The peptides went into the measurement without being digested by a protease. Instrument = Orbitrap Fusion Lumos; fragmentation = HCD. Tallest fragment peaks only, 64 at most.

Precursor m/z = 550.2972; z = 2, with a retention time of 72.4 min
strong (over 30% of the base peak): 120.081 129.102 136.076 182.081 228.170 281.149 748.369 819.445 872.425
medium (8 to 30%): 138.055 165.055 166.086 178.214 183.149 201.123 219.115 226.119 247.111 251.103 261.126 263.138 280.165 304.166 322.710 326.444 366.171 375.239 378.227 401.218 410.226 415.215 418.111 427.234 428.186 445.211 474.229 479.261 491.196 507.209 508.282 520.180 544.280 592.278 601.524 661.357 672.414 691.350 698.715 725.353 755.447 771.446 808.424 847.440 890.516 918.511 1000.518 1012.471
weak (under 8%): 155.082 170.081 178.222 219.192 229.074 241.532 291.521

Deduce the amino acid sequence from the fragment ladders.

The precursor m/z of 550.2972 at charge 2+ translates to a neutral mass of 1098.580 Da.

y ladder as read from the C-terminus, with water plus a proton (19.018) as the base:
y1 182.081: +163.063 = Y
y2 281.149: +99.068 = V
y3 428.186: +147.037 = M(+15.99)
y 725.353: +297.167 = a gap, left open
y 872.425: +147.072 = F
y 1000.518: +128.093 = K
Delta (MH+ - last y): 99.07 = V

The b-ion series, read from the N-terminus, with a start of 1.007 (one proton):
b2 228.170: +227.163 = possibly K + V (order not shown)
b3 375.239: +147.069 = F
b 672.414: +297.175 = a gap, left open
b 819.445: +147.031 = M(+15.99)
b 918.511: +99.066 = V
Remainder from the last b ion to MH+ minus water: 163.07 = Y

What the steps support is VKF{297.175}M(ox)VY; they leave the rest open.

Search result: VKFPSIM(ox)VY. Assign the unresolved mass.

The gap of 297.175 is PSI, calculated 297.169.
Peptide mass: 1098.578 Da (calculated).

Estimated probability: 99%
Peaks accounted for:
120.081,imm F
136.076,imm Y
182.081,y1
201.123,int SI
219.115,int M(ox)V-28
228.170,b2
247.111,int M(ox)V
261.126,int IM(ox)
263.138,y2-18
280.165,b5^2
281.149,y2
375.239,b3
401.218,b7-18^2
410.226,b7^2
428.186,y3
445.211,int PSIM(ox)
544.280,int PSIM(ox)V
661.357,y6-64
672.414,b6
725.353,y6
755.447,b7-64
808.424,y7-64
819.445,b7
872.425,y7
890.516,a8
918.511,b8
1000.518,y8